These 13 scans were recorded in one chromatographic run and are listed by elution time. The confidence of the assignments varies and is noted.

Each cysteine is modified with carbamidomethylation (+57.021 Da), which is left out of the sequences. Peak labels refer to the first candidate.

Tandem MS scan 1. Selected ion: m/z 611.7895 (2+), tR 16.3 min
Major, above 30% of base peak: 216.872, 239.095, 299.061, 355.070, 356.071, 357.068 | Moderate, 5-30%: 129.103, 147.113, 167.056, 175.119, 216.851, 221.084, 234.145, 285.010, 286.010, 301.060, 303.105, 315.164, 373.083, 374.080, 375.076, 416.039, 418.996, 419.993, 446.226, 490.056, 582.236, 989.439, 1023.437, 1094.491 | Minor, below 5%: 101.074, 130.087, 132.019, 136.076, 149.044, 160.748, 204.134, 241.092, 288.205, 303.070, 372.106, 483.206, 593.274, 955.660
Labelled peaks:
  147.11 y1
  234.15 y2
  446.23 y4
  1023.44 y9
  1094.49 y10
  315.16 b3
  989.44 b9
  129.10 y1-H2O
  130.09 y1-NH3
  136.08 immonium Y
Candidates, best first:
1) KADGYNQPDSK 0.90
Formula: C51H79N15O20
Error: +1.5 ppm
Backbone bonds with an ion: 6 of 10

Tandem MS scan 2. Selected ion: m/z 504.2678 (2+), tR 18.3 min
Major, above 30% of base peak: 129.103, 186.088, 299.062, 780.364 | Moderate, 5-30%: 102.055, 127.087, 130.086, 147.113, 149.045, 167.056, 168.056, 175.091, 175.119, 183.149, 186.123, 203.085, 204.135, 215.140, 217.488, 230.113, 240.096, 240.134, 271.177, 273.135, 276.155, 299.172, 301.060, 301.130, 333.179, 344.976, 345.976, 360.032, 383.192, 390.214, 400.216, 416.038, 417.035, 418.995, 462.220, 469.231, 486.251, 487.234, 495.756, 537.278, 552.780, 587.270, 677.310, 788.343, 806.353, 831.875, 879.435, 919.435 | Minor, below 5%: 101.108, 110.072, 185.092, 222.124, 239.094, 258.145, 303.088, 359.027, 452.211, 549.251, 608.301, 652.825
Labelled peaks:
  175.12 y1
  537.28 y4
  780.36 y6
  879.44 y7
  101.11 a1
  495.76 parent-NH3^2
  102.06 immonium E
Candidates, best first:
1) KVNEAQYR 0.90
Formula: C43H70N14O14
Error: +1.4 ppm
Backbone bonds with an ion: 4 of 7
Protein: cGMP-dependent 3',5'-cyclic phosphodiesterase (PDE2A, O00408)
Location: 556-563
Protein's organism: Homo sapiens

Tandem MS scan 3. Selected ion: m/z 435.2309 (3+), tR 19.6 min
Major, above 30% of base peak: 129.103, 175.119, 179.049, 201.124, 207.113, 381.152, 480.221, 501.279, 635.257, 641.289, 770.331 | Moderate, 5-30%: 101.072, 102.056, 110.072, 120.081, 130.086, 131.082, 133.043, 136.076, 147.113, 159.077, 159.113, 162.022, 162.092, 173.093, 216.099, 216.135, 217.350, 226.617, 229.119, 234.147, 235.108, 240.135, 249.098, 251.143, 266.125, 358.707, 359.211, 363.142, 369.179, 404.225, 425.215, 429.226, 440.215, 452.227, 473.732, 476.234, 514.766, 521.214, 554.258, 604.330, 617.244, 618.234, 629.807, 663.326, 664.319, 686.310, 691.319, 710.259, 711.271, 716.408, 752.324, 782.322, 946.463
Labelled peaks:
  147.11 y1
  476.23 y4
  604.33 y5
  359.21 y6^2
  514.77 b9^2
  129.10 y1-H2O
  130.09 y1-NH3
  240.14 b2-H2O
  369.18 b3-H2O
  440.22 b4-H2O
  102.06 a1
  429.23 parent-H2O^3
Candidates, best first:
1) EKEAELKEAEK 0.90
Formula: C55H94N14O22
Error: +3.2 ppm
Backbone bonds with an ion: 5 of 10
Further peaks fit a co-eluting peptide: HQDVPSQDDSKPTQR [z=4] - y1 175.12, b2 266.13, b3 381.15, y3 404.23, b4 480.22, y4 501.28, y6 716.41, y8 946.46

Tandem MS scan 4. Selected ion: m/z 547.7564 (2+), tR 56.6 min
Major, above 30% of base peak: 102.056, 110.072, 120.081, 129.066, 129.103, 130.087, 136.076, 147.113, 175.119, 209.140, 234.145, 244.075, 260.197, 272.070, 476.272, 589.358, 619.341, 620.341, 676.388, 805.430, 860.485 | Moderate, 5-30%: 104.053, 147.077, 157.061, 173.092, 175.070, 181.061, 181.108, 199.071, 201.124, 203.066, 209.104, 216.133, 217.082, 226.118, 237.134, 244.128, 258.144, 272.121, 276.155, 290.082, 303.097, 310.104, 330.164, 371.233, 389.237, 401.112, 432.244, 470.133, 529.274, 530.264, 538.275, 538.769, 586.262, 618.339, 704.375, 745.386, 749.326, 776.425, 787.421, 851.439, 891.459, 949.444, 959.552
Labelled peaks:
  147.11 y1
  260.20 y2
  389.24 y3
  476.27 y4
  589.36 y5
  676.39 y6
  805.43 y7
  290.08 b2
  129.10 y1-H2O
  130.09 y1-NH3
  371.23 y3-H2O
  787.42 y7-H2O
  272.07 b2-H2O
  401.11 b3-H2O
  102.06 a1
  330.16 int ESL
Candidates, best first:
1) ECESLSELK 0.99
Formula: C44H75N11O19S
Error: +1.9 ppm
Backbone bonds with an ion: 7 of 8
Protein: Calcium/calmodulin-dependent protein kinase kinase 2 (CAMKK2, Q96RR4)
Location: 524-532
Protein's organism: Homo sapiens

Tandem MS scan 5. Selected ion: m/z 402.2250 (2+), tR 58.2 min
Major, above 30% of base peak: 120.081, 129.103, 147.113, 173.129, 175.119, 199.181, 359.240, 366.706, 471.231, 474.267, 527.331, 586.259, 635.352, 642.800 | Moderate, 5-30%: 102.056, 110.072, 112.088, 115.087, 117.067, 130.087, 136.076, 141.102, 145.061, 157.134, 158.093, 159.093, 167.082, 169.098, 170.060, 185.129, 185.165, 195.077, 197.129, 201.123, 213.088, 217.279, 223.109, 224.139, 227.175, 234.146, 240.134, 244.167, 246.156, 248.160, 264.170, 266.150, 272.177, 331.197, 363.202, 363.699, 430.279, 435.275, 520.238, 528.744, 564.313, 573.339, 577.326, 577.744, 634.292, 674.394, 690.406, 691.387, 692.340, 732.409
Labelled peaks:
  175.12 y1
  435.28 y3
  564.31 y4
  635.35 y5
  732.41 y6
  366.71 y6^2
  169.10 b2
  240.13 b3
  158.09 y1-NH3
  141.10 a2
  102.06 immonium E
  112.09 immonium R-NH3
  120.08 immonium F
Candidates, best first:
1) APAEFIR 0.99
Formula: C37H58N10O10
Error: +2.1 ppm
Backbone bonds with an ion: 5 of 6
Protein: Sacsin (SACS, Q9NZJ4)
Location: 3659-3665
Protein's organism: Homo sapiens

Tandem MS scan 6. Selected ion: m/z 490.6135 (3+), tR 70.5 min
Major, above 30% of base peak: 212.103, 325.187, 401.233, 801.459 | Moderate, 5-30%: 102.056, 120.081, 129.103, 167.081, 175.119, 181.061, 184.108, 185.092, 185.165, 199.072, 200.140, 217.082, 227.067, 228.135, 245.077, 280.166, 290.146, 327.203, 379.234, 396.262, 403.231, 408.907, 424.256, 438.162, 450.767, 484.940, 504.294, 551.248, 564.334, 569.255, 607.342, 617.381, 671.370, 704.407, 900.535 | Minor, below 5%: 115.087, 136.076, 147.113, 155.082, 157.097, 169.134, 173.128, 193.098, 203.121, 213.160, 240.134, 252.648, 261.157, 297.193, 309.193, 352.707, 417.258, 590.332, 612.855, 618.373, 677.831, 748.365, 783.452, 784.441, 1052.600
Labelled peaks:
  175.12 y1
  290.15 y2
  607.34 y10^2
  671.37 y11^2
  240.13 b2-NH3
  484.94 parent-NH3^3
Candidates, best first:
1) KQVRPMLLVDDR 0.90
Formula: C63H112N20O18S
Error: +0.2 ppm
Backbone bonds with an ion: 4 of 11
Protein: Haloacid dehalogenase-like hydrolase domain-containing protein 2 (HDHD2, Q9H0R4)
Location: 86-97
Protein's organism: Homo sapiens
Further peaks fit a co-eluting peptide: EDPNLVPSISNKR [z=3] - b2 245.08, y3 417.26, b5 569.26, y6 704.41, y7 801.46

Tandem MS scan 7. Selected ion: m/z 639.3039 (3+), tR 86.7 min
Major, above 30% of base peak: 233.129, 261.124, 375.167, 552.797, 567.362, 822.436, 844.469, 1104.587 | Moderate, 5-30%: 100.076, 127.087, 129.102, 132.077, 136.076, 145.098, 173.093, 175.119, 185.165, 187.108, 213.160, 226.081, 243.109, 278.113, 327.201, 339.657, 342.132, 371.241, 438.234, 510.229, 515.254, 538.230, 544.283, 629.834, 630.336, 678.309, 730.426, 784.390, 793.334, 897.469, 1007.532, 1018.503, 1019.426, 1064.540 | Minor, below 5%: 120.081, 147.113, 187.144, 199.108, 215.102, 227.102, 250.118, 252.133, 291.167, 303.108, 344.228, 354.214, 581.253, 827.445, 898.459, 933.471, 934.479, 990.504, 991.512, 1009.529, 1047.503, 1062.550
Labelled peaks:
  175.12 y1
  581.25 y5
  678.31 y6
  339.66 y6^2
  793.33 y7
  1019.43 y9
  784.39 b8
  897.47 b9
  438.23 b5-NH3
Candidates, best first:
1) TKGPAEAELPEDPSMMGR 0.90
Formula: C79H130N22O29S2
Error: +4.3 ppm
Backbone bonds with an ion: 6 of 17
Protein: Potassium voltage-gated channel subfamily KQT member 2 (KCNQ2, O43526)
Location: 605-622
Protein's organism: Homo sapiens
Further peaks fit a co-eluting peptide: ATPYNYPVPVR [z=2] - b2 173.09, y3 371.24, y5 567.36, y6 730.43, y7 844.47, y8 1007.53, y9 1104.59

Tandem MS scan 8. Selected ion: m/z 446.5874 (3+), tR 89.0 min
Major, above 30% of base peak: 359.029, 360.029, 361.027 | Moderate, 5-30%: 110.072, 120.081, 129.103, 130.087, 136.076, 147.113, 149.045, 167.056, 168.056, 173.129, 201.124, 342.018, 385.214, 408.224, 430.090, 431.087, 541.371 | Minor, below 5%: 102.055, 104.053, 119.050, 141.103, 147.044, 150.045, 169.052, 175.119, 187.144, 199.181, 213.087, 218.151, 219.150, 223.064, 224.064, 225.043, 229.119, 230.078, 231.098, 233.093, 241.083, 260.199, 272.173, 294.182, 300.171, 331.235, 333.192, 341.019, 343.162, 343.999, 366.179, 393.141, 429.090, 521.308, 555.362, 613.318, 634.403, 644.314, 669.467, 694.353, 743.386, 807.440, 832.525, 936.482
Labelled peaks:
  147.11 y1
  218.15 y2
  331.24 y3
  541.37 y5
  669.47 y6
  832.53 y7
  393.14 b3
  129.10 y1-H2O
  130.09 y1-NH3
  201.12 y2-NH3
  136.08 immonium Y
Candidates, best first:
1) YNDIYKPLLAK 0.90
Formula: C64H100N14O17
Error: +1.0 ppm
Backbone bonds with an ion: 7 of 10
Protein: Nucleosome assembly protein 1-like 5 (NAP1L5, Q96NT1)
Location: 109-119
Protein's organism: Homo sapiens

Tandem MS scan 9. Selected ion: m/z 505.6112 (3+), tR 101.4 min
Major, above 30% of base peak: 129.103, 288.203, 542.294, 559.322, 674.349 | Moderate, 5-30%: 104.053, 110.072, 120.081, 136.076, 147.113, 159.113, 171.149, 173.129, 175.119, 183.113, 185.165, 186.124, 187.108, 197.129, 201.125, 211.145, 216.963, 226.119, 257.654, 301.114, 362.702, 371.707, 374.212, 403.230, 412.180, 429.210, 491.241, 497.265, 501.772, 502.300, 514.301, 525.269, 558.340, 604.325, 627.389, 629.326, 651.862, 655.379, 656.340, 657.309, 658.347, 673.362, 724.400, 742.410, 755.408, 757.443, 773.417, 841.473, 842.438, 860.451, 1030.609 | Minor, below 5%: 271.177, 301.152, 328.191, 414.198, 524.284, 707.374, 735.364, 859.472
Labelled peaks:
  175.12 y1
  514.30 y4
  257.65 y4^2
  773.42 y7
  755.41 y7-H2O
  197.13 b2-H2O
Candidates, best first:
1) TLGELLDTGTELPR 0.90
Formula: C65H111N17O24
Error: +8.6 ppm
Backbone bonds with an ion: 3 of 13
Protein: Anti-Muellerian hormone type-2 receptor (AMHR2, Q16671)
Location: 38-51
Protein's organism: Homo sapiens
Further peaks fit a co-eluting peptide: KGDQILSVNGVDLR [z=3] - b2 186.12, y2 288.20, b3 301.15, y3 403.23, b4 429.21, y4 502.30, b5 542.29, y5 559.32, b6 655.38, y6 673.36, b7 742.41

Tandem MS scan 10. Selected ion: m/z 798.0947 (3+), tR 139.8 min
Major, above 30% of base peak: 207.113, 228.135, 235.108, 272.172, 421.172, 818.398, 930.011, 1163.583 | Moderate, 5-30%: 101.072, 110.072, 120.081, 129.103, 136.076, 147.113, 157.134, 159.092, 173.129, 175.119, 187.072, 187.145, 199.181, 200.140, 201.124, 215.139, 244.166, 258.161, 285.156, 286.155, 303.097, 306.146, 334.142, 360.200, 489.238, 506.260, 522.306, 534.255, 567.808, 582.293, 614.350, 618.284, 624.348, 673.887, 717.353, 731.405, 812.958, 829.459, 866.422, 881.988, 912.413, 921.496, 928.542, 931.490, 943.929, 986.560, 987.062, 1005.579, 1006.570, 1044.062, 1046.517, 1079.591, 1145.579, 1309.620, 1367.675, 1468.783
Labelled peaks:
  175.12 y1
  360.20 y3
  489.24 y4
  618.28 y5
  717.35 y6
  818.40 y7
  931.49 y8
  1046.52 y9
  1145.58 y10
  1468.78 y13
  812.96 y14^2
  930.01 y16^2
  986.56 y17^2
  1044.06 y18^2
  1079.59 y19^2
  235.11 b2
  306.15 b3
  421.17 b4
  534.26 b5
  567.81 b10^2
  624.35 b11^2
  673.89 b12^2
  731.41 b13^2
  286.16 y2-NH3
  921.50 y16-NH3^2
  829.46 b15-H2O^2
  207.11 a2
  506.26 a5
  173.13 int TV-CO
  187.07 int AD
  187.15 int LT-CO
  201.12 int TV
  215.14 int LT
  334.14 int FAD
  101.07 immonium Q
  110.07 immonium H
  120.08 immonium F
  987.06 y17^2+i
Candidates, best first:
1) SFADLPHRPLLVDLTVEEGQR 0.99
Formula: C106H170N30O33
Error: +3.2 ppm
Backbone bonds with an ion: 16 of 20
Protein: Misshapen-like kinase 1 (MINK1, Q8N4C8)
Location: 1156-1176
Protein's organism: Homo sapiens

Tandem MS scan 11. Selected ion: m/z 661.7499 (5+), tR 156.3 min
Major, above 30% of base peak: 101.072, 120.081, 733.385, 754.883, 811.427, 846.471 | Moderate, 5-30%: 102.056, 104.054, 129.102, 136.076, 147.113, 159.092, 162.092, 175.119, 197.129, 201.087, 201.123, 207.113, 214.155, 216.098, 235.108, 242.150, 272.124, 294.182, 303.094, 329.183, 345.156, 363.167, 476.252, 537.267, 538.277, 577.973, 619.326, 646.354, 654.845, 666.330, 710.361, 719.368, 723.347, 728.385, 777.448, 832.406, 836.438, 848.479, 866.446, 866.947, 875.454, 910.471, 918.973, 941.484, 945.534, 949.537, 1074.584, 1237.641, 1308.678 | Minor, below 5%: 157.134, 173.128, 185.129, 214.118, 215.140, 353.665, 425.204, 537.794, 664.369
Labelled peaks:
  147.11 y1
  294.18 y2
  537.27 y5
  723.35 y6
  836.44 y7
  875.45 y16^2
  129.10 y1-H2O
  353.67 y6-NH3^2
  866.45 y16-H2O^2
  215.14 a2
  101.07 immonium Q
  102.06 immonium E
  104.05 immonium M
  120.08 immonium F
  136.08 immonium Y
  159.09 immonium W
  866.95 y16-H2O^2+i
Candidates, best first:
1) LEKPPKEGVYELATFQMKPGGPALWGDAFK 0.60
Further peaks fit a co-eluting peptide: FSQLAEAYEVLSDEVKR [z=3] - y1 175.12, b2 235.11, b3 363.17, b4 476.25, y5 646.35, y6 733.39, y7 846.47, y8 945.53, y9 1074.58, y10 1237.64, y11 1308.68

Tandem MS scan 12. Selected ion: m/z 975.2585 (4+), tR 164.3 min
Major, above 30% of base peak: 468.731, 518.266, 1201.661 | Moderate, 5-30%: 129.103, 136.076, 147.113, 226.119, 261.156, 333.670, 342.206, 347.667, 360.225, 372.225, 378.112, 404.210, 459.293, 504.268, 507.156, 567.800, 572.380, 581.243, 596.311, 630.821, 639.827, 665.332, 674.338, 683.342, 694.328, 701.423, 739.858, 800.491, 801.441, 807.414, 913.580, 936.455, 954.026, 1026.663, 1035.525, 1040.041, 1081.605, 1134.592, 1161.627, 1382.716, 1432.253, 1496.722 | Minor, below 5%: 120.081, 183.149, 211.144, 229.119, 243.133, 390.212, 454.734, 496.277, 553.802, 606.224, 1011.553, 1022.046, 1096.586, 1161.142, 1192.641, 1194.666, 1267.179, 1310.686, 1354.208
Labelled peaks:
  147.11 y1
  261.16 y2
  360.23 y3
  459.29 y4
  572.38 y5
  701.42 y6
  800.49 y7
  913.58 y8
  1026.66 y9
  954.03 y16^2
  1040.04 y18^2
  1096.59 y19^2
  1201.66 y21^2
  801.44 y21^3
  1267.18 y22^2
  1310.69 y23^2
  1354.21 y24^2
  1382.72 y25^2
  1432.25 y26^2
  581.24 b5
  694.33 b6
  347.67 b6^2
  807.41 b7
  404.21 b7^2
  936.46 b8
  468.73 b8^2
  1035.53 b9
  518.27 b9^2
  1134.59 b10
  567.80 b10^2
  596.31 b11^2
  639.83 b12^2
  683.34 b13^2
  1496.72 b14
  129.10 y1-H2O
  342.21 y6-H2O^2
  1192.64 y21-H2O^2
  630.82 b12-H2O^2
  674.34 b13-H2O^2
  739.86 b14-H2O^2
  183.15 int PL-CO
  211.14 int PL
  229.12 int EV
  243.13 int IE
  496.28 int PLIGD
Candidates, best first:
1) DGRDHIIEVVGSSMPLIGDHQDEDKQLIVELVVNK 0.99
Formula: C168H277N47O57S
Error: +2.7 ppm
Backbone bonds with an ion: 22 of 34
Protein: Synapsin-1 (SYN1, P17600)
Location: 379-413
Protein's organism: Homo sapiens

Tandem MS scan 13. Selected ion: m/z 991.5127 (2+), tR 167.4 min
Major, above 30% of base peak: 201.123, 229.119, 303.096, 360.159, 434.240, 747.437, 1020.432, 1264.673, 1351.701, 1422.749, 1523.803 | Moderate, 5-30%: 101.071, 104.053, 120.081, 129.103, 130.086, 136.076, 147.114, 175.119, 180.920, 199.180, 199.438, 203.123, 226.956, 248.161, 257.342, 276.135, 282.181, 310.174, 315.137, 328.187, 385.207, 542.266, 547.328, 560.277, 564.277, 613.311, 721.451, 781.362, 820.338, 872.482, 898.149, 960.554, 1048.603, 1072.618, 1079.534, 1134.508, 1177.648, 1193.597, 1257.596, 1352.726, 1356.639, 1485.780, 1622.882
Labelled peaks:
  147.11 y1
  248.16 y2
  434.24 y3
  547.33 y4
  747.44 y6
  1048.60 y9
  1177.65 y10
  1264.67 y11
  1351.70 y12
  1422.75 y13
  1523.80 y14
  1622.88 y15
  229.12 b2
  360.16 b3
  560.28 b5
  129.10 y1-H2O
  130.09 y1-NH3
  542.27 b5-H2O
  613.31 b6-H2O
  201.12 a2
  104.05 immonium M
Candidates, best first:
1) DLMVTASSETSISLIWTK 0.99
Formula: C87H144N20O30S
Error: +1.5 ppm
Backbone bonds with an ion: 13 of 17
Protein: Tenascin-R (TNR, Q92752)
Location: 691-708
Protein's organism: Homo sapiens

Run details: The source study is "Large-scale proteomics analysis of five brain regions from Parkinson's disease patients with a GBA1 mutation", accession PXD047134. Species: Homo sapiens. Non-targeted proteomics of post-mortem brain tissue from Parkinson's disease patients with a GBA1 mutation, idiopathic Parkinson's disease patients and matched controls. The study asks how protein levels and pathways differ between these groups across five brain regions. The sample: material: brain tissue; clinical group: idiopathic Parkinson's disease. The digesting enzyme was trypsin. Instrument and fragmentation method: Q Exactive HF, HCD.